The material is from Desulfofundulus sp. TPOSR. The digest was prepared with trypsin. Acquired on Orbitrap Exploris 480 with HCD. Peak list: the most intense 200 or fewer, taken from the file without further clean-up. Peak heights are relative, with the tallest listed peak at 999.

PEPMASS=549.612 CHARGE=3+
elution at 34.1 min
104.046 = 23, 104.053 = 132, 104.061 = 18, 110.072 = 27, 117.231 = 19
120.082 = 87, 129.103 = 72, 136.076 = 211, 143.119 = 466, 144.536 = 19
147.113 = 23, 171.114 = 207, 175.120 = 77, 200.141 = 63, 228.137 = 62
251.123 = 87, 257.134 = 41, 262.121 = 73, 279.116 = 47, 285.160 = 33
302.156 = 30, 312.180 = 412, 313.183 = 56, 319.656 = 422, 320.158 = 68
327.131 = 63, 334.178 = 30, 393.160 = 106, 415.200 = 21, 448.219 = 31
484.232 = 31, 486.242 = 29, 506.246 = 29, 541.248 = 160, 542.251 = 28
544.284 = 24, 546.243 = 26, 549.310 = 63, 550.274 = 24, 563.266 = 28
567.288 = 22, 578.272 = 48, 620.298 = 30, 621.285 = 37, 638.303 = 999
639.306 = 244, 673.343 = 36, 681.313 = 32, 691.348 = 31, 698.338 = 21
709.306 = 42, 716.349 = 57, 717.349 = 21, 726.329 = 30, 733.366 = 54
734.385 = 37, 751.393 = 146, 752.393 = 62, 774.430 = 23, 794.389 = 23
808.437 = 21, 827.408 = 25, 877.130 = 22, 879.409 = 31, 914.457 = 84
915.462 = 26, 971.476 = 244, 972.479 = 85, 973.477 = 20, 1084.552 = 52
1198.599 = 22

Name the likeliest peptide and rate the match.
AVMFNLGYLPGGDHR (99%)

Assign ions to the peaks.
175.120  y1+
312.180  y2+
484.232  y4+
541.248  y5+
638.303  y6+
319.656  y6++
751.393  y7+
914.457  y8+
971.476  y9+
486.242  y9++
1084.552  y10+
1198.599  y11+
673.343  y12++
171.114  b2+
302.156  b3+
563.266  b5+
733.366  b7+
262.121  y5-H2O++
620.298  y6-H2O+
621.285  y6-NH3+
546.243  b5-NH3+
716.349  b7-NH3+
879.409  b8-NH3+
143.119  a2+
200.141  int NL-CO
228.137  int NL
251.123  int MF-CO
279.116  int MF
285.160  int NLG
327.131  int PGGD
334.178  int LGY
393.160  int MFN
448.219  int NLGY
506.246  int MFNL
104.053  immonium M
110.072  immonium H
120.082  immonium F
136.076  immonium Y
313.183  y2+ M+1
320.158  y6++ M+1
542.251  y5+ M+1
639.306  y6+ M+1
717.349  b7-NH3+ M+1
752.393  y7+ M+1
915.462  y8+ M+1
972.479  y9+ M+1
973.477  y9+ M+2

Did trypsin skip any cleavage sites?
It has none.

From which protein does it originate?
Methyltransferase domain-containing protein (GFC01_07340, A0A6N7IPV1, Desulfofundulus thermobenzoicus), residues 97 to 111.